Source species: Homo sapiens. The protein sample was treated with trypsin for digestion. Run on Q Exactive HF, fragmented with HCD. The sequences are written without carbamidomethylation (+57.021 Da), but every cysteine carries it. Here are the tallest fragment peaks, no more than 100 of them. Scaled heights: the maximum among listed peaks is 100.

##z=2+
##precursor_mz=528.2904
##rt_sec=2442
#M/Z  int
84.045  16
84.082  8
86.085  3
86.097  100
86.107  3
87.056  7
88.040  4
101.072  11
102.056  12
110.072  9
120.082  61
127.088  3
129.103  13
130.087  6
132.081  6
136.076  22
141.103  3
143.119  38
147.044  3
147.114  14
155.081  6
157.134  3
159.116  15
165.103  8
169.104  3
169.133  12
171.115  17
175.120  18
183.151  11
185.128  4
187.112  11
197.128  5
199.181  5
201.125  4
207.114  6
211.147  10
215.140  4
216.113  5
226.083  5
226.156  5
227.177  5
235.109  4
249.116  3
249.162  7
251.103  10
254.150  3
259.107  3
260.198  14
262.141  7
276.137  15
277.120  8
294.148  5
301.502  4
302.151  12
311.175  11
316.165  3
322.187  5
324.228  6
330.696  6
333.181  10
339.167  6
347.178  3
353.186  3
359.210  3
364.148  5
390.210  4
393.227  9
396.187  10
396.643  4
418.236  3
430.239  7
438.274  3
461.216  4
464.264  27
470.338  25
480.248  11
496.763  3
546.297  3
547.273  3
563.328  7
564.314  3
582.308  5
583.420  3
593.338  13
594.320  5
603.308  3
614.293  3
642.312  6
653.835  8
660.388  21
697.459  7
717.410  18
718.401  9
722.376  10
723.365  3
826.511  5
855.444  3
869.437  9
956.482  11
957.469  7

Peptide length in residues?
It contains 10 residues.

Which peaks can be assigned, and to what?
175.120 is y1 | 322.187 is y2 | 393.227 is y3 | 464.264 is y4 | 563.328 is y5 | 660.388 is y6 | 330.696 is y6²⁺ | 717.410 is y7 | 359.210 is y7²⁺ | 226.083 is b2 | 339.167 is b3 | 396.187 is b4 | 546.297 is y5-NH3 | 84.045 is a1 | 311.175 is a3 | 254.150 is int(GPV) | 86.097 is immonium L/I | 87.056 is immonium N | 101.072 is immonium Q | 120.082 is immonium F

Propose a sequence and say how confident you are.
(-17.03)-QNIGPVAAFR - almost certain, 99%

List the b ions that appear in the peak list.
b2, b3 and b4.

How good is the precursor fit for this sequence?
The theoretical value, m/z 528.2853, yields a relative error of +9.7 ppm.

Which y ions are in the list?
y1, y2, y3, y4, y5, y6 and y7.

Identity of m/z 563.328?
Peak at m/z 563.328, assigned y5: the last 5 residues (VAAFR), charge 1+.